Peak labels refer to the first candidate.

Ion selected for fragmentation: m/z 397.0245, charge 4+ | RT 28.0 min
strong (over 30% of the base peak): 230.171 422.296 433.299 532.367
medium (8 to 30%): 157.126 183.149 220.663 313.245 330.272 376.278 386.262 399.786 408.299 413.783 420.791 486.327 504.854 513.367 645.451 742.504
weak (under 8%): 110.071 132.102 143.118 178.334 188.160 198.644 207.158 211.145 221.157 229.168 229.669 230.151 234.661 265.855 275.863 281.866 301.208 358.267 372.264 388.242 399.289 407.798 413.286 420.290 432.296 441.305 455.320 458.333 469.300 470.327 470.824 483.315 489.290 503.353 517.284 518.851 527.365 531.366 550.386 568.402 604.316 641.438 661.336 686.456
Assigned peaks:
y1: 376.278
y2: 433.299
y3: 532.367
y4: 645.451
y5: 742.504
y6^2+: 550.386
b2: 486.327
b3^2+: 422.296
b3^3+: 281.866
b4^2+: 470.824
b5^2+: 527.365
y1-H2O: 358.267
b2-NH3: 469.300
b2-H2O^2+: 234.661
b3-H2O^2+: 413.286
b3-NH3^2+: 413.783
b5-NH3^2+: 518.851
a2: 458.333
int(K[TMT6plex]PL): 568.402
whole tag: 230.171
Possible sequences:
1. QK[TMT6plex]K[TMT6plex]PLVGK[TMT6plex] (0.99)
PTMs: a TMT 6/10/11-plex tag on K2, a TMT 6/10/11-plex tag on K3 and a TMT 6/10/11-plex tag on K8 | Error: -0.4 ppm | Intensity explained: 55% | From protein: Large ribosomal subunit protein uL4 (RPL4, P36578) | Location: 392-399 | Species: Homo sapiens | Order not shown by the fragments: Q1-K2

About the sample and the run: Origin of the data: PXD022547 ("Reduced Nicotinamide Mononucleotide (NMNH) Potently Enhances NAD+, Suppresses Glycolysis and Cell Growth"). Species of origin: Homo sapiens. Sample conditions: material: cultured cells. The sample was digested using trypsin. Fragmentation by HCD; spectra measured on Orbitrap Fusion Lumos.